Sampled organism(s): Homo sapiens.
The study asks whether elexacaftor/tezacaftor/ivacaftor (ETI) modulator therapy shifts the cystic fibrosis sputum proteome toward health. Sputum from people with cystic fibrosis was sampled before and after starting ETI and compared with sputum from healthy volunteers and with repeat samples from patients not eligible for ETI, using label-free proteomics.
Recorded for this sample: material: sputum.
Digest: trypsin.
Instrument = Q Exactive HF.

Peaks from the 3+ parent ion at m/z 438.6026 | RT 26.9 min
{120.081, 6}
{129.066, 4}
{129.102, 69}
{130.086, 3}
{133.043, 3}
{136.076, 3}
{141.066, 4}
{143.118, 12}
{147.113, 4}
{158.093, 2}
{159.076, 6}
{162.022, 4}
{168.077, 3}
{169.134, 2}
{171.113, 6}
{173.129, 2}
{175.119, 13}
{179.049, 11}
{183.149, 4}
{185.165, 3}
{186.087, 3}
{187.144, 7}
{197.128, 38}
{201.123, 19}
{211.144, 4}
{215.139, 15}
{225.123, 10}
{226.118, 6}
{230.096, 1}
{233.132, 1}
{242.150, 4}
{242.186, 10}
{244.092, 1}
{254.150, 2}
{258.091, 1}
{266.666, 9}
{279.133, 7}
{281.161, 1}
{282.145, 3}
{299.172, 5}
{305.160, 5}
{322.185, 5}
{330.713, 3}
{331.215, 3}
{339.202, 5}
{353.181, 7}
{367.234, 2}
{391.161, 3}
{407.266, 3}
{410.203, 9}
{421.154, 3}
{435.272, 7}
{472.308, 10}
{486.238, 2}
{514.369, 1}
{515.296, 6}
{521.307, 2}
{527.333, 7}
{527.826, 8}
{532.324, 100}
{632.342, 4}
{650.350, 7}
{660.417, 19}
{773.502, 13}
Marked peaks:
- 532.32: y4
- 660.42: y5
- 215.14: a2
- 175.12: y1
- 773.50: y6
- 143.12: GL-CO internal
- 225.12: b2-H2O
- 472.31: y8^2
- 242.19: LK internal
- 266.67: y4^2
- 410.20: b4-H2O
- 527.83: y9-NH3^2
- 435.27: y3
- 353.18: b3-H2O
- 515.30: y4-NH3
- 120.08: imm(F)
- 171.11: GL internal
- 305.16: y2-NH3
- 322.19: y2
- 299.17: LQG internal
- 211.14: PL internal
- 183.15: PL-CO internal
- 242.15: LQ internal
- 330.71: y5^2
- 186.09: QG internal
- 158.09: y1-NH3
Candidate: ELQGLLKPLFR
How sure: 99%
Mods: none | Chemical formula: C62H104N16O15 | Intensity explained: 54% | Bond coverage: 7 of 10 | Source protein: Mucin-16 (MUC16, Q8WXI7) | Position in protein: 12105-12115 | Species: Homo sapiens | Precursor neutral mass: 1312.786 Da | Order taken from the database: E1-Q3, G4-L5